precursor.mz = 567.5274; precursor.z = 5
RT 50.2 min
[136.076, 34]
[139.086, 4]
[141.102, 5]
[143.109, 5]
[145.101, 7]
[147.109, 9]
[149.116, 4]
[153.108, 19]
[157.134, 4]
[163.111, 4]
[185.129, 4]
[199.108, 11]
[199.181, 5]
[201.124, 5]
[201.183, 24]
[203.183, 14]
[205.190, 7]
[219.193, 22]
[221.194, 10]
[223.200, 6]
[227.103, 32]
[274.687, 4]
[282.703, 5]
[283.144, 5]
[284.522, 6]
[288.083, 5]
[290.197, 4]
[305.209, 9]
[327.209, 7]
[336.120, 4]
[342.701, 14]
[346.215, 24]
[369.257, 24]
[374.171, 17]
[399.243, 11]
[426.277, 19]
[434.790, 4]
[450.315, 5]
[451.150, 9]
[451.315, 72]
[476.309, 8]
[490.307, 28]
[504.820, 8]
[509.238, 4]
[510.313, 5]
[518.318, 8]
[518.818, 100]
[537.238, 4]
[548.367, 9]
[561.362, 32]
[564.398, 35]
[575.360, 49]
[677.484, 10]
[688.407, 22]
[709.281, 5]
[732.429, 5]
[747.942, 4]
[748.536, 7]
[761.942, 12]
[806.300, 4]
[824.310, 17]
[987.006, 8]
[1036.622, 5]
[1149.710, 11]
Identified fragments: 518.818 is b4^2+, 451.315 is y1, 575.360 is b5^2+, 564.398 is y2, 136.076 is imm. Y, 227.103 is int. PE, 490.307 is b3^2+, 369.257 is b1^2+, 688.407 is b7^2+, 426.277 is b2^2+, 374.171 is int. PEF, 761.942 is b8^2+, 199.108 is int. PE-28, 1149.710 is b5, 677.484 is y3, 305.209 is tag ion, 987.006 is b12^2+, 1036.622 is b4, 282.703 is y2^2+, 709.281 is int. PEFYGD, 157.134 is int. IA-28, 185.129 is int. IA
Best candidate: (itraq8)-K(itraq8)NQGIPEFYGDDIALLK(itraq8)
Reliability: very strong, 99%
Mods: an iTRAQ 8-plex tag on the N-terminus, an iTRAQ 8-plex tag on K1 and an iTRAQ 8-plex tag on K17
Molecular formula: C109[13C]21H209N30[15N]3O36
Monoisotopic mass: 2832.6154 Da
Mass error: -5.2 ppm
Explained intensity: 59%
Bonds covered: 11 of 16
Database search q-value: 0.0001
Observed mass: 2832.601 Da

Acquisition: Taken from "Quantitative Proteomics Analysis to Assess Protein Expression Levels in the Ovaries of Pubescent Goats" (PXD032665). Sample species: Capra hircus. Ovarian proteins extracted, trypsin digested, iTRAQ labelled and pooled; Easy-nLC 1200 C18 nano-LC (60 min gradient) coupled to Orbitrap Exploris 480, nano-ESI positive, data-dependent acquisition with HCD. The sample: strain: Anhui white goat; material: ovary; itraq mix: prepubertal and pubertal ovaries. Enzymatic digestion was performed using trypsin.